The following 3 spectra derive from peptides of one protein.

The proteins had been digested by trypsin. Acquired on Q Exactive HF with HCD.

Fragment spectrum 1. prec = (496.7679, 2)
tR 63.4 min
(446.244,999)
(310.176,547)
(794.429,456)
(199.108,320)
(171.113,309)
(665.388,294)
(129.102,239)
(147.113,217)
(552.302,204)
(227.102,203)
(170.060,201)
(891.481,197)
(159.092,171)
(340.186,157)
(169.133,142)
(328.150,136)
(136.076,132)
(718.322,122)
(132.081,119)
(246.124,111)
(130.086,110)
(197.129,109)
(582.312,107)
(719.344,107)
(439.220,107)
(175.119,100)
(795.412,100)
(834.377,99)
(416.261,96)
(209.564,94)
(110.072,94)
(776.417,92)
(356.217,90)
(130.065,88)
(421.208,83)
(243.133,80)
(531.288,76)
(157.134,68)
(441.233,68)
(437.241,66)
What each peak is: y1 +K = 147.11 | y2 +Y = 310.18 | y3 +E = 439.22 | y4 +L = 552.30 | y5 +L = 665.39 | y6 +E = 794.43 | y7 +P = 891.48 | y7^2 = 446.24 | b2 +TP = 199.11 | b3 +E = 328.15 | b4 +L = 441.23 | y1-H2O = 129.10 | y1-NH3 = 130.09 | y3-H2O = 421.21 | y6-H2O = 776.42 | y7-H2O^2 = 437.24 | a2 = 171.11 | int. PE = 227.10 | int. EL = 243.13 | int. PEL = 340.19 | int. ELL = 356.22 | int. PELLE = 582.31 | Y immonium = 136.08
Potential peptides: {"TPELLEYK": "99%"}

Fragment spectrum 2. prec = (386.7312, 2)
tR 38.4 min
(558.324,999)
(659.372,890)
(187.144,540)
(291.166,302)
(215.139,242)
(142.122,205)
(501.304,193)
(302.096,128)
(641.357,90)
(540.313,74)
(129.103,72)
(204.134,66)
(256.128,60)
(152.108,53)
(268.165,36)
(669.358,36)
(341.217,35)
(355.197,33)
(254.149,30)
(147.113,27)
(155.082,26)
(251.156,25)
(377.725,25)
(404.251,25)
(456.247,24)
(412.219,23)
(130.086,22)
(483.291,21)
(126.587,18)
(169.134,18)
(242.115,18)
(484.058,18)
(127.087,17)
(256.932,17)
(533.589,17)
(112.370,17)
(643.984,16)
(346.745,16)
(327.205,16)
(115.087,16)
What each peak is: y1 +K = 147.11 | y2 +G = 204.13 | y3 +S = 291.17 | y4 +L = 404.25 | y5 +P = 501.30 | y5^2 = 251.16 | y6 +G = 558.32 | y7 +T = 659.37 | b2 +IT = 215.14 | y1-H2O = 129.10 | y1-NH3 = 130.09 | y5-H2O = 483.29 | y6-H2O = 540.31 | y7-H2O = 641.36 | b3-H2O = 254.15 | a2 = 187.14 | parent-H2O^2 = 377.73 | int. GP-CO = 127.09 | int. GP = 155.08 | int. TGP = 256.13 | int. GPL = 268.17 | int. GPLS = 355.20
Potential peptides: {"ITGPLSGK": "99%"}

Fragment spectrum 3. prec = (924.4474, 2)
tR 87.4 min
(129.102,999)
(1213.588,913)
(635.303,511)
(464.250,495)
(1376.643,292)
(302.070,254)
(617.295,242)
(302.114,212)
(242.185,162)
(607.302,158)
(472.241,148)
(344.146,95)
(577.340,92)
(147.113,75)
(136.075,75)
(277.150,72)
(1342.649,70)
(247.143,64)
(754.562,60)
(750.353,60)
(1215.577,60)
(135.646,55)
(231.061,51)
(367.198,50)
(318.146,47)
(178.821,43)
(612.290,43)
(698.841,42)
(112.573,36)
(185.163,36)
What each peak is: y1 +K = 147.11 | y3 +GY = 367.20 | y4 +P = 464.25 | y5 +L = 577.34 | y10 = 1213.59 | y10^2 = 607.30 | y11 +Y = 1376.64 | b2 +DD = 231.06 | b3 +I = 344.15 | b4 +K = 472.24 | b5 +Y = 635.30 | y1-H2O = 129.10 | b5-H2O = 617.30 | int. IK = 242.19 | int. PGY = 318.15 | Y immonium = 136.08
Potential peptides: {"DDIKYPFYNDLPGYK": "99%"}

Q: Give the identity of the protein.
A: 5-methyltetrahydropteroyltriglutamate--homocysteine methyltransferase (BSQ49_02030, A0A3Q8C8Q9, Liquorilactobacillus hordei).

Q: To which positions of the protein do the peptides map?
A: TPELLEYK (15-22), DDIKYPFYNDLPGYK (29-43), ITGPLSGK (115-122).

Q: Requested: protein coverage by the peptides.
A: 31 of 387 residues (8%).